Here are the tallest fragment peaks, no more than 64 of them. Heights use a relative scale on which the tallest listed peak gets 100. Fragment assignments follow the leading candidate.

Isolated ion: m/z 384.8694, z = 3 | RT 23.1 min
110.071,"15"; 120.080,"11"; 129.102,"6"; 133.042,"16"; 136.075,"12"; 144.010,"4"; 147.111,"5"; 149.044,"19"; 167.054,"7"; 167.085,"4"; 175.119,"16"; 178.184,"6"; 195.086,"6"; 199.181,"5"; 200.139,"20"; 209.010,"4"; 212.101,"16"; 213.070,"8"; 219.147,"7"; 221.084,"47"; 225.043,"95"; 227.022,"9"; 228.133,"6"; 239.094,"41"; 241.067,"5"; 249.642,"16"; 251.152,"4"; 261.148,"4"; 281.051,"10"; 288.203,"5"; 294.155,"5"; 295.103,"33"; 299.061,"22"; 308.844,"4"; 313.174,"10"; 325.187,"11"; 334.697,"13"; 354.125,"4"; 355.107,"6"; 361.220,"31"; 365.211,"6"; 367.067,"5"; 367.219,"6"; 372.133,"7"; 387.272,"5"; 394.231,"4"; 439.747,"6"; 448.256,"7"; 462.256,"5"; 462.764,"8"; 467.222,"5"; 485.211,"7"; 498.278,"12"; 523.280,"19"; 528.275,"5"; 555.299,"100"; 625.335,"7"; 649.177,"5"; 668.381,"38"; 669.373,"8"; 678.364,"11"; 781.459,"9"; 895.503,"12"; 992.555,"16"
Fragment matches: y1 +R 175.119 | y3 +VS 361.220 | y4 +H 498.278 | y4(2+) 249.642 | y5 +G 555.299 | y6 +I 668.381 | y6(2+) 334.697 | y7 +L 781.459 | y8 +N 895.503 | y8(2+) 448.256 | y9 +P 992.555 | b3 +C[Carbamidomethyl]PN 372.133 | b4 +L 485.211 | y8-17(2+) 439.747 | b3-18 354.125 | b3-17 355.107 | a1 133.042 | int. GHV 294.155 | int. PNL 325.187 | imm. H 110.071
Peptide matches: {"C[Carbamidomethyl]PNLIGHVSR": "99%"}
Monoisotopic mass: 1151.5870 Da
Error: -0.5 ppm
Matched intensity: 40%
Cleavages seen: 8 of 9
Measured neutral mass: 1151.586 Da
Order not shown by the fragments: V8-S9

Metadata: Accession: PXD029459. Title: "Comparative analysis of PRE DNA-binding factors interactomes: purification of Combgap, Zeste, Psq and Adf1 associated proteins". Sample organism: Drosophila melanogaster. The sample: strain: S2 cells; material: nuclear extract; extract: immunoprecipitation eluate. Proteins were proteolysed with trypsin. Acquisition instrument: Orbitrap Fusion Lumos.